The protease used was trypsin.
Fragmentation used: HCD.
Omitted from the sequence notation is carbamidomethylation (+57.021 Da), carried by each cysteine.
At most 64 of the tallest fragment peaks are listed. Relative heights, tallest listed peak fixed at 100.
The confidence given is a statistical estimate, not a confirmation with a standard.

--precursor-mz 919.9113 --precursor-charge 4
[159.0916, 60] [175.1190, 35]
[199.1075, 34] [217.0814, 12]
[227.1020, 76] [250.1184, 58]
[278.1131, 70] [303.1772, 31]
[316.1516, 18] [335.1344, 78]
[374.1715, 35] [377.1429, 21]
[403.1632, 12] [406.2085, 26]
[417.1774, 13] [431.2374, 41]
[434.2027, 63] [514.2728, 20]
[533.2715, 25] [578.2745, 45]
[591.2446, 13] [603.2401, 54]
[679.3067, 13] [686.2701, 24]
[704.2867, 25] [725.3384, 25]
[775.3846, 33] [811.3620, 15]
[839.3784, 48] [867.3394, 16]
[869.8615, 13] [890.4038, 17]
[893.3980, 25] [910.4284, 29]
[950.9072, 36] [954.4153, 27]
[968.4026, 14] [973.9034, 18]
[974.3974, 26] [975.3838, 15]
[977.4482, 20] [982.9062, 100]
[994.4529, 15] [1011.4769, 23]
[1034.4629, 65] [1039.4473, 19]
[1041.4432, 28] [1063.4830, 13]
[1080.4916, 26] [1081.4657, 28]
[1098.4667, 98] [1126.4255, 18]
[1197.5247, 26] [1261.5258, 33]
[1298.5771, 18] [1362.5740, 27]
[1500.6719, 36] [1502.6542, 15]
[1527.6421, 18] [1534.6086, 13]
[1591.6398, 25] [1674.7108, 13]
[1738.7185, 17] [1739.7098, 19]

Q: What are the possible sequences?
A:
1. NYGVVYDVTSWTDVLPEFGGDTYGSDNFM(ox)QQR [high, 99%]

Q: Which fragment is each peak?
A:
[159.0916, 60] [W immonium] [175.1190, 35] [y1]
[199.1075, 34] [internal PE-CO] [217.0814, 12] [internal TD]
[227.1020, 76] [internal PE] [250.1184, 58] [a2]
[278.1131, 70] [b2] [303.1772, 31] [y2]
[316.1516, 18] [internal DVT] [335.1344, 78] [b3]
[374.1715, 35] [internal PEF] [377.1429, 21] [internal DNF]
[403.1632, 12] [internal WTD] [406.2085, 26] [a4]
[417.1774, 13] [b4-NH3] [431.2374, 41] [y3]
[434.2027, 63] [b4] [514.2728, 20] [y4-CH4SO]
[533.2715, 25] [b5] [578.2745, 45] [y4]
[591.2446, 13] [unknown] [603.2401, 54] [internal PEFGGD]
[679.3067, 13] [b6-NH3] [686.2701, 24] [unknown]
[704.2867, 25] [unknown] [725.3384, 25] [y5]
[775.3846, 33] [y6-CH4SO] [811.3620, 15] [b7]
[839.3784, 48] [y6] [867.3394, 16] [unknown]
[869.8615, 13] [y15^2] [890.4038, 17] [unknown]
[893.3980, 25] [b8-NH3] [910.4284, 29] [b8]
[950.9072, 36] [y17-CH4SO^2] [954.4153, 27] [y7]
[968.4026, 14] [unknown] [973.9034, 18] [y17-H2O^2]
[974.3974, 26] [y17-NH3^2] [975.3838, 15] [unknown]
[977.4482, 20] [y8-CH4SO] [982.9062, 100] [y17^2]
[994.4529, 15] [b9-NH3] [1011.4769, 23] [b9]
[1034.4629, 65] [y9-CH4SO] [1039.4473, 19] [y18^2]
[1041.4432, 28] [y8] [1063.4830, 13] [unknown]
[1080.4916, 26] [b10-H2O] [1081.4657, 28] [unknown]
[1098.4667, 98] [y9] [1126.4255, 18] [unknown]
[1197.5247, 26] [y10-CH4SO] [1261.5258, 33] [y10]
[1298.5771, 18] [y11-CH4SO] [1362.5740, 27] [y11]
[1500.6719, 36] [b13] [1502.6542, 15] [unknown]
[1527.6421, 18] [y14-CH4SO] [1534.6086, 13] [y13]
[1591.6398, 25] [y14] [1674.7108, 13] [y15-CH4SO]
[1738.7185, 17] [y15] [1739.7098, 19] [y15 M+1]